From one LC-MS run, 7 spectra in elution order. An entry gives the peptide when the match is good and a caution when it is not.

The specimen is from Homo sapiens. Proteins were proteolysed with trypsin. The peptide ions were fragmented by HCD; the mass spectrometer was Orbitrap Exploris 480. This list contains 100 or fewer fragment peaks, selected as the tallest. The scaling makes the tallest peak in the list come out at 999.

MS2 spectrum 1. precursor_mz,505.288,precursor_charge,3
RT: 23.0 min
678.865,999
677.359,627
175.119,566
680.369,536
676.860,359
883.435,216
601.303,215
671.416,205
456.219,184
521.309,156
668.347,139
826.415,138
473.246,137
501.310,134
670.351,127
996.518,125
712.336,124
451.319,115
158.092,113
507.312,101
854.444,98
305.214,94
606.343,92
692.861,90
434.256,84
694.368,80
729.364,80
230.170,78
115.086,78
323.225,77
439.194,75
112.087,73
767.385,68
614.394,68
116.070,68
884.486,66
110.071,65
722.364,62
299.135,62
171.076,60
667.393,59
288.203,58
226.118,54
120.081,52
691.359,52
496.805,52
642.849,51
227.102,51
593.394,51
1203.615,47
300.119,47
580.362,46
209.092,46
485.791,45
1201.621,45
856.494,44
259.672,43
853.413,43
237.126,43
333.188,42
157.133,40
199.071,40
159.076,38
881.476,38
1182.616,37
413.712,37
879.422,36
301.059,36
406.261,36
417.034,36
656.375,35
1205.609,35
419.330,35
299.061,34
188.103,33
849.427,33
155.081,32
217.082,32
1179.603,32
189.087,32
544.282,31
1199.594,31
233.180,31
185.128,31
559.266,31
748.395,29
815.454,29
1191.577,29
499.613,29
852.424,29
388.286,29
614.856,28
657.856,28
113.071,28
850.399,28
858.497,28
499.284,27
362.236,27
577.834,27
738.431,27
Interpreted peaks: [(112.09, "imm(R-17)"), (158.09, "y1-17"), (175.12, "y1"), (237.13, "y4^2+"), (259.67, "b2^2+"), (299.14, "internal P[+15.9949]GQ"), (305.21, "cleaved tag"), (362.24, "b1"), (413.71, "y8^2+"), (456.22, "y4-17"), (473.25, "y4"), (485.79, "b7^2+"), (499.28, "prec-18^3+"), (499.61, "prec-17^3+"), (501.31, "b2-17"), (521.31, "b8^2+"), (544.28, "y5"), (577.83, "b9^2+"), (601.30, "y6"), (606.34, "b10^2+"), (614.39, "b3-17"), (671.42, "b4-17"), (712.34, "y7-17"), (729.36, "y7"), (826.42, "y8"), (883.44, "y9"), (996.52, "y10")]
Rank 1: [+304.2071]-GRLGPQGAP[+15.9949]GQR - 90%
Calculated monoisotopic mass: 1512.8446 Da
Protein: Collagen alpha-2(V) chain (COL5A2, P05997)
Observed mass: 1512.842 Da

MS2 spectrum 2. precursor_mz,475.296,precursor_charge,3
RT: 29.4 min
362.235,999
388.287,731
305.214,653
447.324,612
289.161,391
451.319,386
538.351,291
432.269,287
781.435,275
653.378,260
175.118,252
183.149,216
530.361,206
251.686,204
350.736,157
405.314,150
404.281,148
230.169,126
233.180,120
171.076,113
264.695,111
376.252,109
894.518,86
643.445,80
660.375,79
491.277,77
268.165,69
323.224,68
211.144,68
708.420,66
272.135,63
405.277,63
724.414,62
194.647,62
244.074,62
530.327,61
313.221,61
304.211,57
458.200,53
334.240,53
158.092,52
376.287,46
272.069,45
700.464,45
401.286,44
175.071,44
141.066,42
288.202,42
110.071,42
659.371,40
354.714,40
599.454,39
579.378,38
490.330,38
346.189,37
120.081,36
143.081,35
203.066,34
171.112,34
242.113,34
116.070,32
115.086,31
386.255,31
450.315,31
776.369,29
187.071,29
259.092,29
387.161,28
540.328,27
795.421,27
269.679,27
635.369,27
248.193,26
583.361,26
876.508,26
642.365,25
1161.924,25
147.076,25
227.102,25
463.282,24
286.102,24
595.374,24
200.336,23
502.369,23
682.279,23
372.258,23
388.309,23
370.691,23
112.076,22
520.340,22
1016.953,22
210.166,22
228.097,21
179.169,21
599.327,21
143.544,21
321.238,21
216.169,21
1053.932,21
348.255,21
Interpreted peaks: [(268.17, "internal PIG"), (269.68, "y2^2+"), (305.21, "cleaved tag"), (313.22, "b3-18^2+"), (350.74, "b4^2+"), (386.26, "b5^2+"), (405.31, "a1"), (451.32, "y1"), (502.37, "a2"), (520.34, "y2-18"), (530.36, "b2"), (538.35, "y2"), (635.37, "y3-18"), (643.45, "b3"), (653.38, "y3"), (700.46, "b4"), (724.41, "y4"), (781.44, "y5"), (876.51, "y6-18"), (894.52, "y6")]
Rank 1: K[+304.2071]PIGADSK[+304.2071] - 90%
Calculated monoisotopic mass: 1422.8692 Da
Protein: Four and a half LIM domains protein 1 (FHL1, Q13642)
Observed mass: 1422.866 Da

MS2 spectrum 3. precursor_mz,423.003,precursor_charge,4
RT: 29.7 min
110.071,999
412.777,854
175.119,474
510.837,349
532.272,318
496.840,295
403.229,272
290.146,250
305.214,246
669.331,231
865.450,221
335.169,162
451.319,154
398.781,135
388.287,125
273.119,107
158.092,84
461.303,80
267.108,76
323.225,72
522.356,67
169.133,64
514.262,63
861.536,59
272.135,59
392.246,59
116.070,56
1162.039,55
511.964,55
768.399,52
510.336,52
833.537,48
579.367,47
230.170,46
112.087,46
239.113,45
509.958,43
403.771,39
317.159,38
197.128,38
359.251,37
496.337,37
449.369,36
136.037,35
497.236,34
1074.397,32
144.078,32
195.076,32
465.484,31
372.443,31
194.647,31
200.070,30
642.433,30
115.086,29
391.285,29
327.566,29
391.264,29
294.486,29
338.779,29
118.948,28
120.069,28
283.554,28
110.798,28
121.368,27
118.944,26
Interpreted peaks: [(110.07, "imm(H)"), (112.09, "imm(R-17)"), (158.09, "y1-17"), (169.13, "internal PV-28"), (175.12, "y1"), (197.13, "internal PV"), (239.11, "internal HE-28"), (267.11, "internal HE"), (272.14, "y2-18"), (273.12, "y2-17"), (290.15, "y2"), (305.21, "cleaved tag"), (335.17, "y5^2+"), (392.25, "b1"), (403.23, "y3"), (403.77, "b2-18^2+"), (412.78, "b2^2+"), (461.30, "b3^2+"), (510.84, "b4^2+"), (514.26, "y4-18"), (532.27, "y4"), (579.37, "b5^2+"), (669.33, "y5"), (768.40, "y6"), (865.45, "y7")]
Rank 1: [+304.2071]-SK[+304.2071]PVHELN[+0.9840]R - 99%
Calculated monoisotopic mass: 1687.9866 Da
Protein: Matrix Gla protein (MGP, P08493)
Observed mass: 1687.983 Da

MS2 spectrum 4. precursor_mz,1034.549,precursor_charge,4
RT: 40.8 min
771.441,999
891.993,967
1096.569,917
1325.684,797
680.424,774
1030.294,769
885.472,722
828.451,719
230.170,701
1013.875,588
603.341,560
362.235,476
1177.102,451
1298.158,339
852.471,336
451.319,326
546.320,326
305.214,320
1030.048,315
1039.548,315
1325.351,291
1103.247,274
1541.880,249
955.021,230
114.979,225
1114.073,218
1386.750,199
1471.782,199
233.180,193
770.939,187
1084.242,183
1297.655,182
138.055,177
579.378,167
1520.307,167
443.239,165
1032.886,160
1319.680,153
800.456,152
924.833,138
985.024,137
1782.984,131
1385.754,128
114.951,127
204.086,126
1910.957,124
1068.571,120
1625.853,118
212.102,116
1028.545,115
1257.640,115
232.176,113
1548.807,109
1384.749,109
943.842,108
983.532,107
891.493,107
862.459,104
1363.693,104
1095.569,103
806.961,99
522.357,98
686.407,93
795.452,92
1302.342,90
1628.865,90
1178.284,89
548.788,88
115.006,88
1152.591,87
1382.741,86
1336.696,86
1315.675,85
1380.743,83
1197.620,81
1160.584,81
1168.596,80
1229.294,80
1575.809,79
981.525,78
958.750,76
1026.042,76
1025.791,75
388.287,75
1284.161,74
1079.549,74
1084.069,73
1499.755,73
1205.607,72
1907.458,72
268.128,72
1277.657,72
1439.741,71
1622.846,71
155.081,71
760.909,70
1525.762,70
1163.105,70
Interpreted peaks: [(155.08, "internal GP"), (212.10, "internal GPG"), (268.13, "internal GPP[+15.9949]"), (305.21, "cleaved tag"), (362.24, "b1"), (451.32, "y1"), (522.36, "y2"), (546.32, "b3"), (579.38, "y3"), (603.34, "b4"), (680.42, "y4"), (686.41, "y8^2+"), (771.44, "y10^2+"), (795.45, "y5"), (800.46, "a6"), (806.96, "y11^2+"), (828.45, "b6"), (852.47, "y6"), (862.46, "internal P[+15.9949]GSK[+304.2071]GD"), (885.47, "b7"), (891.99, "y13^2+"), (924.83, "y20^3+"), (943.84, "y21^3+"), (955.02, "b15^2+"), (981.53, "y22^3+"), (983.53, "b16^2+"), (985.02, "y15^2+"), (1013.88, "y23^3+"), (1028.55, "y16^2+"), (1030.05, "prec-18^4+"), (1030.29, "prec-17^4+"), (1032.89, "y24^3+"), (1039.55, "b9"), (1068.57, "a10"), (1079.55, "b10-17"), (1084.07, "b18^2+"), (1084.24, "y26^3+"), (1096.57, "b10"), (1103.25, "y27^3+"), (1114.07, "y18^2+"), (1152.59, "b29^3+"), (1168.60, "b20-17^2+"), (1177.10, "b20^2+"), (1178.28, "y29^3+"), (1297.66, "b23^2+"), (1298.16, "b23^2+ 13C"), (1363.69, "b13"), (1386.75, "y20^2+"), (1471.78, "y22^2+"), (1520.31, "y23^2+"), (1541.88, "y10"), (1548.81, "y24^2+"), (1625.85, "y26^2+"), (1782.98, "y13")]
Rank 1: [+304.2071]-GPSGPQGPGGPP[+15.9949]GP[+15.9949]K[+304.2071]GNSGEP[+15.9949]GAP[+15.9949]GSK[+304.2071]GDTGAK[+304.2071] - 70%; something else - 30%
Observed mass: 4134.167 Da

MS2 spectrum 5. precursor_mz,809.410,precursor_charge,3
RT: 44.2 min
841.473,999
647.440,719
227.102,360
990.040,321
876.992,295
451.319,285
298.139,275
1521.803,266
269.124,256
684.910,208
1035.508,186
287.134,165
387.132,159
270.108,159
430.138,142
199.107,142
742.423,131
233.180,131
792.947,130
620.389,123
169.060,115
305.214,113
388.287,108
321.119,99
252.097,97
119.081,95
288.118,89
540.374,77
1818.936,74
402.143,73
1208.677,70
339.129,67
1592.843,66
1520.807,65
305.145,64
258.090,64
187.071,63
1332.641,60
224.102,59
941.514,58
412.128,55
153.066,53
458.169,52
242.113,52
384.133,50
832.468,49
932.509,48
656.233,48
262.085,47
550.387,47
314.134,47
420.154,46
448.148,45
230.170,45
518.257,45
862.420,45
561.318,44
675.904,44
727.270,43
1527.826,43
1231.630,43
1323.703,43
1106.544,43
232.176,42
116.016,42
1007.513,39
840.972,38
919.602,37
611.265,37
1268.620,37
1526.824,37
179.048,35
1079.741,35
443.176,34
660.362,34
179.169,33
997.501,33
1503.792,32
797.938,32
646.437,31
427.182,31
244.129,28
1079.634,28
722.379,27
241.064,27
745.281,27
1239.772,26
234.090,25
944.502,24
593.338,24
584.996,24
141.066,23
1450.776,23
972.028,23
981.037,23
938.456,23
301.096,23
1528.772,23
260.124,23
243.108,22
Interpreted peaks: [(169.06, "b2-18"), (187.07, "b2"), (199.11, "internal PT"), (227.10, "internal PE"), (234.09, "internal TC[+57.0215]-28"), (258.09, "internal C[+57.0215]P"), (260.12, "a3"), (262.09, "internal TC[+57.0215]"), (270.11, "b3-18"), (288.12, "b3"), (298.14, "internal PEA"), (305.21, "cleaved tag"), (314.13, "internal PTD"), (387.13, "internal C[+57.0215]PE"), (420.15, "a4"), (430.14, "b4-18"), (443.18, "internal PTDE"), (448.15, "b4"), (451.32, "y1"), (458.17, "internal C[+57.0215]PEA"), (540.37, "y4^2+"), (550.39, "y2"), (593.34, "internal C[+57.0215]K[+304.2071]"), (611.27, "internal PEAPTD"), (620.39, "y5^2+"), (647.44, "y3"), (656.23, "b6-18"), (675.90, "y6-18^2+"), (684.91, "y6^2+"), (722.38, "internal EC[+57.0215]K[+304.2071]"), (727.27, "b7-18"), (742.42, "y7^2+"), (745.28, "b7"), (792.95, "y8^2+"), (832.47, "y9-18^2+"), (841.47, "y9^2+"), (876.99, "y10^2+"), (932.51, "y11-18^2+"), (941.51, "y11^2+"), (981.04, "y12-18^2+"), (990.04, "y12^2+"), (1035.51, "internal PTDEC[+57.0215]K[+304.2071]"), (1079.74, "y4"), (1239.77, "y5")]
Rank 1: EGTC[+57.0215]PEAPTDEC[+57.0215]K[+304.2071]PVK[+304.2071] - 99%
Calculated monoisotopic mass: 2425.2114 Da
Protein: Serotransferrin (TF, P02787)
Observed mass: 2425.208 Da

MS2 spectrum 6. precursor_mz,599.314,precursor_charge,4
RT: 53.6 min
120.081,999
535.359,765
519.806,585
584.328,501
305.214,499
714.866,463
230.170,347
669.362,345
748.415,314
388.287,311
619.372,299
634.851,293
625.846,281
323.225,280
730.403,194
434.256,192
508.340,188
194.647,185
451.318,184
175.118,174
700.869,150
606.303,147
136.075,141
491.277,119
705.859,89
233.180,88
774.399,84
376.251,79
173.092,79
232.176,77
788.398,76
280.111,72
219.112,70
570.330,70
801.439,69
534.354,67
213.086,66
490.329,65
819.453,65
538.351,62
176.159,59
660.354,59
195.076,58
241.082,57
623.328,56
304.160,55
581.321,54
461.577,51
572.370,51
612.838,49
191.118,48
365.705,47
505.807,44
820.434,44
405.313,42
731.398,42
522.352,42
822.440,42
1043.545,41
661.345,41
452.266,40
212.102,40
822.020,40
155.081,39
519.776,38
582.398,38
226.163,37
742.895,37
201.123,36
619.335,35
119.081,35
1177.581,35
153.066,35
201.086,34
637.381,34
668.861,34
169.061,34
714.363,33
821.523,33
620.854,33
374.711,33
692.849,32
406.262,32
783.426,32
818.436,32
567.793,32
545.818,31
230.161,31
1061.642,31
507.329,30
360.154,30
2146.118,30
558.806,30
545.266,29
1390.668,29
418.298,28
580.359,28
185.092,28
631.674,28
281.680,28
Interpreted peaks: [(120.08, "imm(F)"), (191.12, "internal FA-28"), (213.09, "internal E[-18.0106]E-28"), (219.11, "internal FA"), (226.16, "y1^2+"), (241.08, "internal E[-18.0106]E"), (305.21, "cleaved tag"), (365.71, "y4-18^2+"), (374.71, "y4^2+"), (376.25, "b1"), (451.32, "y1"), (490.33, "y2-18"), (491.28, "b2"), (508.34, "y2"), (519.81, "b4^2+"), (584.33, "b5^2+"), (606.30, "b3"), (619.37, "y3-18"), (625.85, "b6-18^2+"), (634.85, "b6^2+"), (637.38, "y3"), (705.86, "b7-18^2+"), (714.87, "b7^2+"), (730.40, "y4-18"), (748.42, "y4"), (788.40, "b8^2+"), (801.44, "y5-18"), (819.45, "y5")]
Rank 1: [+304.2071]-ADDK[+304.2071]ETC[+57.0215]FAE[-18.0106]EGK[+304.2071] - 70%; [+304.2071]-ADDK[+304.2071]ETC[+57.0215]FAEE[-18.0106]GK[+304.2071] - 20%
Protein: Albumin (ALB, P02768)
Observed mass: 2393.227 Da

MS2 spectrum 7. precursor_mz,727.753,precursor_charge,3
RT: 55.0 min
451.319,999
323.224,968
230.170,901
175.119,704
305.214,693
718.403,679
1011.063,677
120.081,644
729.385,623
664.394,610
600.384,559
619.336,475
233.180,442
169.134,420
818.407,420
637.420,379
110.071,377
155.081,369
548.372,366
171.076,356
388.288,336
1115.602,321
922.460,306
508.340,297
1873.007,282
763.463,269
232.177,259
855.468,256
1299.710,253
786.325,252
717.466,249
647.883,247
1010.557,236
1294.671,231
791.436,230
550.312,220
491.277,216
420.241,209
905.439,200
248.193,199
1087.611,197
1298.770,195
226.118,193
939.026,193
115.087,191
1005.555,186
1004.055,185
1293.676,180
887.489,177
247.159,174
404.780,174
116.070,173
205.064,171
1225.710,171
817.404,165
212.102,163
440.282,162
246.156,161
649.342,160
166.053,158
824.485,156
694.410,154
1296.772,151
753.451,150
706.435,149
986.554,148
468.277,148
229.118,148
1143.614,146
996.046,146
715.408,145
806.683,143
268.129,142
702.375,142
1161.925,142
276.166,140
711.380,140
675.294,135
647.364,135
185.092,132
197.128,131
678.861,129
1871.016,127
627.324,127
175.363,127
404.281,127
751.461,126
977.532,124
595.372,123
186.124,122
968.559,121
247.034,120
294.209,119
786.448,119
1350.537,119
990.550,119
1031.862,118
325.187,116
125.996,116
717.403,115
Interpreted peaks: [(175.12, "y1"), (246.16, "y2"), (305.21, "cleaved tag"), (600.38, "y5"), (647.88, "b6^2+"), (715.41, "y6"), (786.45, "y7"), (791.44, "b9^2+"), (855.47, "b10^2+"), (887.49, "y8"), (968.56, "b12^2+"), (1004.06, "b13^2+"), (1143.61, "y10")]
Rank 1: [+304.2071]-GK[+304.2071]TE[+14.0157]QQTADQLLAR - 30%; something else - 70%
Observed mass: 2180.237 Da